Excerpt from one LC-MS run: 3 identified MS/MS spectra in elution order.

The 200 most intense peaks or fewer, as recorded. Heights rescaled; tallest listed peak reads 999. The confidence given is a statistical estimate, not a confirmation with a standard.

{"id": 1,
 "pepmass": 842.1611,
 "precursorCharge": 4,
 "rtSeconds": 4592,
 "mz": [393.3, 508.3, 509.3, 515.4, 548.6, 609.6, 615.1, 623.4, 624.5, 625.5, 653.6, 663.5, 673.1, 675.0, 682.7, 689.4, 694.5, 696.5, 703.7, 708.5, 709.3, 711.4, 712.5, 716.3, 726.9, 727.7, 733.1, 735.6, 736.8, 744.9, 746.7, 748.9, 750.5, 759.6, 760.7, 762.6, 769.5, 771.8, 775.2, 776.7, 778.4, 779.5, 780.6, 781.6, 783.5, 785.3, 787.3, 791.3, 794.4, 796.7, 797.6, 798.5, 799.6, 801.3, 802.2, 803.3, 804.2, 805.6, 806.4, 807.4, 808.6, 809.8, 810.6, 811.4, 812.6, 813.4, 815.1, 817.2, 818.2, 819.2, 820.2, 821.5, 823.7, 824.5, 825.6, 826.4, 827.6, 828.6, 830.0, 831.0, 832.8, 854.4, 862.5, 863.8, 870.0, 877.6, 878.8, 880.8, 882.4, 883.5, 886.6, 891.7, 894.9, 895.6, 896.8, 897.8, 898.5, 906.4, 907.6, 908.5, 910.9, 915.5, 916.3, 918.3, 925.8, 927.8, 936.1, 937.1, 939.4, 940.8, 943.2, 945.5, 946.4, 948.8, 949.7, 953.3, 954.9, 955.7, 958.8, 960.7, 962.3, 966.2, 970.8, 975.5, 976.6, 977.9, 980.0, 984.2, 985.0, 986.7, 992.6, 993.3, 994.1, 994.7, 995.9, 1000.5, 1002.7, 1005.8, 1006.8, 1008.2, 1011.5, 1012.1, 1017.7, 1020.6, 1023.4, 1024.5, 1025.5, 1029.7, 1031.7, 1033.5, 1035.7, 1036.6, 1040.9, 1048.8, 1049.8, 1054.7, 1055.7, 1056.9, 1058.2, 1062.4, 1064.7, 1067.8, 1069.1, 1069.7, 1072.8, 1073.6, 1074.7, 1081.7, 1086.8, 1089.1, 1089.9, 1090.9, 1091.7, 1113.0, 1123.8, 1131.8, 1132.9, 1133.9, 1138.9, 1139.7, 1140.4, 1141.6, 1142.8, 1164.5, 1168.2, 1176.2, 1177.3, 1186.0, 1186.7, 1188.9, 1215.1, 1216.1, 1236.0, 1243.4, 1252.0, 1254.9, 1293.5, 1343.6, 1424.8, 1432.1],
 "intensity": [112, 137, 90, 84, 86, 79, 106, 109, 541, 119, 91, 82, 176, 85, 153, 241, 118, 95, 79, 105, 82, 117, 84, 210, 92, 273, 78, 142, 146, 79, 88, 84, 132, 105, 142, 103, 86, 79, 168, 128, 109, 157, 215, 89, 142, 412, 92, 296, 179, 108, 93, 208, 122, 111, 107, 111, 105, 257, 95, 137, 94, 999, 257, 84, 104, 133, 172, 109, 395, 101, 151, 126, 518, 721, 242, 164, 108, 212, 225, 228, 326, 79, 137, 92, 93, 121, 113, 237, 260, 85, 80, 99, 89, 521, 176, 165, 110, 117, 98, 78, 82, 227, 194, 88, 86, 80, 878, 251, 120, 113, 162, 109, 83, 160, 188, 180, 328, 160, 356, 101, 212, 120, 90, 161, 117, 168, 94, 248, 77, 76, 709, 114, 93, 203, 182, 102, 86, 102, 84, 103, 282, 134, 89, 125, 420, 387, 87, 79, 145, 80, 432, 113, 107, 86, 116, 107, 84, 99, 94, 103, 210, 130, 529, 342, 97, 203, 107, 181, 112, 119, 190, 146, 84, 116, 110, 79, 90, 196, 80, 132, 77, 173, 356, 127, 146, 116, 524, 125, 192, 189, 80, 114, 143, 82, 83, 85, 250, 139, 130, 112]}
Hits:
#1 LYNLVNTQLDKLGDGDYVDFSVDYNLENK picked at isotope +1 - 98%
Matched intensity: 8% | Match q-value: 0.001 | Taxon: Clostridioides difficile | Residues whose order the peaks leave open: L1-L4, V5-L12, G13-V18, S21-V22, D23-K29
Fragment ions: 895.6 y7, 1343.6 y11, 975.5 y17^2, 954.9 y25^3, 1069.1 b19^2, 1142.8 b20^2, 1177.3 b21-H2O^2, 896.8 y7 M+1

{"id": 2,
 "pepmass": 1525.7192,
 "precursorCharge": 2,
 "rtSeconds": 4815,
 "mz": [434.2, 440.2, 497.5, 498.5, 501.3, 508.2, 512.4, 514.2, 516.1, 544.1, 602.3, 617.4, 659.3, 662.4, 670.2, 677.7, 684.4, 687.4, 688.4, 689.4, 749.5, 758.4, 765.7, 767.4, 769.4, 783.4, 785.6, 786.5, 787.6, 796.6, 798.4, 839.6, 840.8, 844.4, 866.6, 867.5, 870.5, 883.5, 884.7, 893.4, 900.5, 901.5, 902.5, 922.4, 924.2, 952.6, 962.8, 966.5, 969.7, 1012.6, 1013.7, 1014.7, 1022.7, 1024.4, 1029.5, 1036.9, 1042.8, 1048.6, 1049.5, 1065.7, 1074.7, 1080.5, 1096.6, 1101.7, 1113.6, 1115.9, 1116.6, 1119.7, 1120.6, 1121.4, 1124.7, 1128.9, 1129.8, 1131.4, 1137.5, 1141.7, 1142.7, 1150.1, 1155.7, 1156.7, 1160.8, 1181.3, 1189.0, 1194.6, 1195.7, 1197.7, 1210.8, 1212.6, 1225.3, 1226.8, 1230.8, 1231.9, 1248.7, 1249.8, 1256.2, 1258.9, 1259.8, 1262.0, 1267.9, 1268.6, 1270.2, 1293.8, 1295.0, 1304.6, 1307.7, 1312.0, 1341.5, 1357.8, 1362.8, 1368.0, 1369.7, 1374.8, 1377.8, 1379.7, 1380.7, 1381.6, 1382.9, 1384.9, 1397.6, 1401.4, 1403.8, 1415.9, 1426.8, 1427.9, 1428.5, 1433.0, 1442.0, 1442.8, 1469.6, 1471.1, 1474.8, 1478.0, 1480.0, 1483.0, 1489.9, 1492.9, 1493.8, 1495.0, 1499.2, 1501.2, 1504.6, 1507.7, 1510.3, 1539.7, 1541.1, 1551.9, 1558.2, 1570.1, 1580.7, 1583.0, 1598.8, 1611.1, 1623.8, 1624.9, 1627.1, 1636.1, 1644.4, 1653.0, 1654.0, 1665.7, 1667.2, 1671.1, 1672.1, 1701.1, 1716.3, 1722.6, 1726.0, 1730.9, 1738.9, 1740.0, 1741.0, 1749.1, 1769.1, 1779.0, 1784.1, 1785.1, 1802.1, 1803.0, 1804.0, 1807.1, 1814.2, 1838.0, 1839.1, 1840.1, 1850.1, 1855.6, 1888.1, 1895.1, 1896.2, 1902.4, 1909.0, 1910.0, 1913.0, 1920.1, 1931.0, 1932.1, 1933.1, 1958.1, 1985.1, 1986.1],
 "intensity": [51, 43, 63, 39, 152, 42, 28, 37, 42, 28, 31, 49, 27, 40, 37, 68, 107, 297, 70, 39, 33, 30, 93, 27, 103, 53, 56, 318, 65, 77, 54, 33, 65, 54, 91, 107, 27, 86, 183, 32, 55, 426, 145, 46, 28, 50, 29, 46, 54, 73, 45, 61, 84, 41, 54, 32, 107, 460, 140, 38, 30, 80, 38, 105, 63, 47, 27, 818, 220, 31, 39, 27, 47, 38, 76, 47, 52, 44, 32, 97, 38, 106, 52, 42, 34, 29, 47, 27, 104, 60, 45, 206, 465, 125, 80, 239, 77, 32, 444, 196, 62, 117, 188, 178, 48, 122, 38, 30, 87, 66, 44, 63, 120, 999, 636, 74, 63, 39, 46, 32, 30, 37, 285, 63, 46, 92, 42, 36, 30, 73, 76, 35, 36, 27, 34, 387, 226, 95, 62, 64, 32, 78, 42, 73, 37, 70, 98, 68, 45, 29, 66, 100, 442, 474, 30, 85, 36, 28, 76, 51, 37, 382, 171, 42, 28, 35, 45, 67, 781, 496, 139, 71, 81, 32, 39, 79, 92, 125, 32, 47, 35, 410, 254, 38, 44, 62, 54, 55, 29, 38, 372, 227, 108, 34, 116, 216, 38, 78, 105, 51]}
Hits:
#1 TPVFAPATVQEAVDMIMEAFDVADYYR picked at isotope +1 - 99%
Matched intensity: 59% | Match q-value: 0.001 | Taxon: Clostridioides difficile | Residues whose order the peaks leave open: T1-A5, P6-A7, A23-D24, Y25-R27
Fragment ions: 501.3 y3, 687.4 y5, 786.5 y6, 901.5 y7, 1048.6 y8, 1119.7 y9, 1248.7 y10, 1379.7 y11, 1492.9 y12, 1623.8 y13, 1738.9 y14, 1838.0 y15, 1909.0 y16, 1267.9 y22^2, 684.4 b7, 785.6 b8, 884.7 b9, 1012.6 b10, 1141.7 b11, 1426.8 b14, 1671.1 b16, 1802.1 b17, 1931.0 b18, 769.4 y6-NH3, 883.5 y7-H2O, 767.4 b8-H2O, 866.6 b9-H2O, 1124.7 b11-NH3, 1194.6 b12-H2O, 1293.8 b13-H2O, 1653.0 b16-H2O, 1654.0 b16-NH3, 1785.1 b17-NH3, 1913.0 b18-H2O, 1985.1 b19-NH3, 688.4 y5 M+1, 787.6 y6 M+1, 902.5 y7 M+1, 1013.7 b10 M+1, 1049.5 y8 M+1, 1120.6 y9 M+1, 1249.8 y10 M+1, 1380.7 y11 M+1, 1427.9 b14 M+1, 1493.8 y12 M+1, 1624.9 y13 M+1, 1672.1 b16 M+1, 1740.0 y14 M+1, 1803.0 b17 M+1, 1839.1 y15 M+1, 1910.0 y16 M+1, 1986.1 b19-NH3 M+1

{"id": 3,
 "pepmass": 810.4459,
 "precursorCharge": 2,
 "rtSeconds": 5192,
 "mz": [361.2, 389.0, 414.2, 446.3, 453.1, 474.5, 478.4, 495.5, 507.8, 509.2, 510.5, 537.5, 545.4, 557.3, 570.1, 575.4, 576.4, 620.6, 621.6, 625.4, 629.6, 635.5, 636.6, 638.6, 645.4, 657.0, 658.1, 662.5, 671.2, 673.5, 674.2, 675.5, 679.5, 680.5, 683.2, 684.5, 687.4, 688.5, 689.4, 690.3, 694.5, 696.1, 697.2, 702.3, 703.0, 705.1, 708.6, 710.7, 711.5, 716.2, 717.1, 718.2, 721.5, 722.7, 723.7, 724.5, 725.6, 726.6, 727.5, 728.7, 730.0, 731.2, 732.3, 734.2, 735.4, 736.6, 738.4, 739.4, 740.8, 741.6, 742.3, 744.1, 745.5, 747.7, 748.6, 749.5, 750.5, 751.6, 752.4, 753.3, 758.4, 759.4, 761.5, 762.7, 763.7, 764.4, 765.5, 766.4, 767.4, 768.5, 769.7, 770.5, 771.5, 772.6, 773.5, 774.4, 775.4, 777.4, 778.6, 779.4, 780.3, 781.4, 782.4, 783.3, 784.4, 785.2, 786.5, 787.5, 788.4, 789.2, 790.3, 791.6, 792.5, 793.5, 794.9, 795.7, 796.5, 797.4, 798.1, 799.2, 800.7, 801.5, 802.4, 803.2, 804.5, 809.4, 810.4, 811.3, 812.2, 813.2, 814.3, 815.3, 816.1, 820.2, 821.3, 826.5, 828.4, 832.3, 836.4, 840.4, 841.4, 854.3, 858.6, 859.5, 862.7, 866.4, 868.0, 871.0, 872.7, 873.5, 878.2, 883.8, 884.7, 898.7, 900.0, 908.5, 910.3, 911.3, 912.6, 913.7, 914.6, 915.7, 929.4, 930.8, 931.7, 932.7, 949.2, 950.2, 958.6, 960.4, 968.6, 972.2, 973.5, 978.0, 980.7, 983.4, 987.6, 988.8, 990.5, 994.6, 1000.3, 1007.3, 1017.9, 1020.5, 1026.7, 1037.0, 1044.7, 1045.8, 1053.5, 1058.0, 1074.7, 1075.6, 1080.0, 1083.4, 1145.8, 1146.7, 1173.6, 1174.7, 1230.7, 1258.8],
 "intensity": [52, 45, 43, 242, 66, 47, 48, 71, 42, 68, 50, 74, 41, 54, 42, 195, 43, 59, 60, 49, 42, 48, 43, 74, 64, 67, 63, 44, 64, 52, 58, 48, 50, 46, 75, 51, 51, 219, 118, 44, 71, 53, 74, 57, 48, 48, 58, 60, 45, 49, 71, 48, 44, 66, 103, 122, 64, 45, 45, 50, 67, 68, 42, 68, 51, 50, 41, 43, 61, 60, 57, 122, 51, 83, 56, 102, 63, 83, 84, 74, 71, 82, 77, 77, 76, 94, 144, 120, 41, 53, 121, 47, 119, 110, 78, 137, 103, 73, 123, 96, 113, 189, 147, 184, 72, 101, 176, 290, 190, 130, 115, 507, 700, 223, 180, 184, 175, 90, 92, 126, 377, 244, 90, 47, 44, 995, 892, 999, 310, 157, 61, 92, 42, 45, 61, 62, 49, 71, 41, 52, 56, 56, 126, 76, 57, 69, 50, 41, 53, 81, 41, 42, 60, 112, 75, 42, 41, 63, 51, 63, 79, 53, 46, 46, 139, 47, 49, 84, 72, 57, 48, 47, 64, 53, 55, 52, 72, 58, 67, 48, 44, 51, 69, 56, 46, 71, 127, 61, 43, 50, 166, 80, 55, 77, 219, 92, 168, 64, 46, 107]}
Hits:
#1 FNVIASEAVLEGTIR picked at isotope +1 - 99%
Matched intensity: 17% | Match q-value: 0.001 | Taxon: Clostridioides difficile | Residues whose order the peaks leave open: F1-V3, T13-R15
Fragment ions: 446.3 y4, 575.4 y5, 688.5 y6, 787.5 y7, 858.6 y8, 987.6 y9, 1074.7 y10, 1145.8 y11, 1258.8 y12, 361.2 b3, 545.4 b5, 1044.7 b10, 1173.6 b11, 1230.7 b12, 557.3 y5-H2O, 914.6 b9-NH3, 1026.7 b10-H2O, 800.7 parent-H2O^2, 576.4 y5 M+1, 689.4 y6 M+1, 788.4 y7 M+1, 859.5 y8 M+1, 915.7 b9-NH3 M+1, 988.8 y9 M+1, 1045.8 b10 M+1, 1075.6 y10 M+1, 1146.7 y11 M+1, 1174.7 b11 M+1

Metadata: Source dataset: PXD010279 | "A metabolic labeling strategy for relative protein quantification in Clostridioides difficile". Organism of origin: Clostridioides difficile 630. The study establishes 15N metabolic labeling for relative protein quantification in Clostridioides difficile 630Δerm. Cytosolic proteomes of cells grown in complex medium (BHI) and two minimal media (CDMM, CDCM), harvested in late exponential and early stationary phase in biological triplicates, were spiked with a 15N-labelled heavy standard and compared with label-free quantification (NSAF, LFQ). Recorded for this sample: strain: 630Δerm; material: cells; extract: cytosolic protein fraction; medium: brain heart infusion (BHI) complex medium; time: late exponential phase; internal standard: 15N-labelled cells grown on 15N-CDCM. Protease used: trypsin. Spectra from LTQ Orbitrap Velos, fragmentation method CID. Fragment m/z values are accurate only to about 0.5.